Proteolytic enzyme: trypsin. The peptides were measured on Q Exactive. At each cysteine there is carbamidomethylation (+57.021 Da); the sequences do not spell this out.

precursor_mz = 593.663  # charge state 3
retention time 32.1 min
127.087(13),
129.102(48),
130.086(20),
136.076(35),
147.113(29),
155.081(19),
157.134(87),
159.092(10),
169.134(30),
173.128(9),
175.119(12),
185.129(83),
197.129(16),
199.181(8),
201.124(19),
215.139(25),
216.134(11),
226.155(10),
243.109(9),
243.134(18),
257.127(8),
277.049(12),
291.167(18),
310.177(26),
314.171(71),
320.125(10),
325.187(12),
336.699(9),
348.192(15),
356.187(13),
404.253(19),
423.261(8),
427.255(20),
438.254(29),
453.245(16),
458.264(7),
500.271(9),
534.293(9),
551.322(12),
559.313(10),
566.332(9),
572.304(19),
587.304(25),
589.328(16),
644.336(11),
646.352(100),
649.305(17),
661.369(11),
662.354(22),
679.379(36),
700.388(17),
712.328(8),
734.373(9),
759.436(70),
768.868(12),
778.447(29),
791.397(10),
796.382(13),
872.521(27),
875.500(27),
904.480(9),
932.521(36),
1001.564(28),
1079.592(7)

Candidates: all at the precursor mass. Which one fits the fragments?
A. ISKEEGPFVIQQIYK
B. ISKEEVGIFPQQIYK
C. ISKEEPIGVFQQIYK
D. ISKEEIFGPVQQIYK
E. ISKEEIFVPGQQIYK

D.

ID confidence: confident, 99%
Peak annotations: y1-H2O (129.102), y1-NH3 (130.086), Y immonium (136.076), y1 (147.113), a2 (173.128), b2 (201.124), y2 (310.177), int(PVQ) (325.187), y3 (423.261), y7²⁺ (438.254), int(PVQQ) (453.245), b4 (458.264), int(KEEI) (500.271), y4-NH3 (534.293), y4 (551.322), a5 (559.313), int(PVQQI) (566.332), b5 (587.304), y11²⁺ (661.369), y5-NH3 (662.354), y5 (679.379), b6 (700.388), y6 (778.447), y7 (875.500), b8 (904.480), y8 (932.521), y9 (1079.592)
Probable co-eluting peptide: AIEILGGQLGSK, charge 2, m/z 593.35; its peaks: b2 (185.129), y3 (291.167), b3 (314.171), y4 (404.253), b4 (427.255), y6 (589.328), y7 (646.352), y8 (759.436), y9 (872.521), y10 (1001.564)